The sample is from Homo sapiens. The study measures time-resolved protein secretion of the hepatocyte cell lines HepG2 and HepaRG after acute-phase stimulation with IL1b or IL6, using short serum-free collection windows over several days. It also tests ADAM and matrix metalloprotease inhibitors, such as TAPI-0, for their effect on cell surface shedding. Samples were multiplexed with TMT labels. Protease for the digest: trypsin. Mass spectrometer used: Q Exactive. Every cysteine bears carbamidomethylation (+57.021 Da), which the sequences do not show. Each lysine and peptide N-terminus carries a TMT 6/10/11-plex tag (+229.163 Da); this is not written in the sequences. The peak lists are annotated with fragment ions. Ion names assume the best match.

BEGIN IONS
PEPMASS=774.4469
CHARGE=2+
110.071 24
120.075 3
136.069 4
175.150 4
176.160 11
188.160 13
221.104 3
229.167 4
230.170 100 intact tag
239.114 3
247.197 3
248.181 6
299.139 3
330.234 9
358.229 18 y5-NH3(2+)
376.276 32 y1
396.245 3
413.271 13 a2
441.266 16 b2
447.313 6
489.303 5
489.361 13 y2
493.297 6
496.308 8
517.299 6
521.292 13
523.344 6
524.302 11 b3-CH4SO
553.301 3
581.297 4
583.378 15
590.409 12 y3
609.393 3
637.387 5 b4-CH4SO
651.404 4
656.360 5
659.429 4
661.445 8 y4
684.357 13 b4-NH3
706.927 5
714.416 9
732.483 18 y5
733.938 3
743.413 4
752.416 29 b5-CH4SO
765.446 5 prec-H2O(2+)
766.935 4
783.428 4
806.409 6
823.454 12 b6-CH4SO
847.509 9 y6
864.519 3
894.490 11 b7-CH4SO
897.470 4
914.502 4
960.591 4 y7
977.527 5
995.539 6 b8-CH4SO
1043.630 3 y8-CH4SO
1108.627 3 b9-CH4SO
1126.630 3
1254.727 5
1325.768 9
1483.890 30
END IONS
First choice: PNM[+15.9949]IDAATLK
Chance of being right: 99%
Modifications: oxidation on M3
Molecular formula: C62[13C]8H120N14[15N]2O20S
Monoisotopic mass: 1546.8795 Da
Cleavages seen: 8 of 9
From protein: Fibrinogen gamma chain (FGG, P02679)
Position in protein: 102-111
Species: Homo sapiens
Observed mass: 1546.879 Da
Residues whose order the peaks leave open: P1-N2